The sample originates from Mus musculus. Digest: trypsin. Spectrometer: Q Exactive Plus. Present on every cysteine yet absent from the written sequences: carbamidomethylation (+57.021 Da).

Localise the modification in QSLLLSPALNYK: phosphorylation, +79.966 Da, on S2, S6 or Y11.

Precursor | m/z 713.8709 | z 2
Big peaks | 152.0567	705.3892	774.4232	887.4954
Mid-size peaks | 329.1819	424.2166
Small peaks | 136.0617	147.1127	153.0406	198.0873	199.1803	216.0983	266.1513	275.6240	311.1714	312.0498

The observation of b2 at 216.0983 and b3 at 329.1819 is consistent with S6 and inconsistent with S2. The signal assigned to y3 at 424.2166 and y6 at 705.3892 is compatible with S6 and not with Y11. The modification lies on S6, hence QSLLLS(ph)PALNYK.

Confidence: confident
Peaks accounted for:
147.1127 → y1
198.0873 → b2-18
216.0983 → b2
311.1714 → b3-18
329.1819 → b3
424.2166 → y3
705.3892 → y6
774.4232 → y7-98
887.4954 → y8-98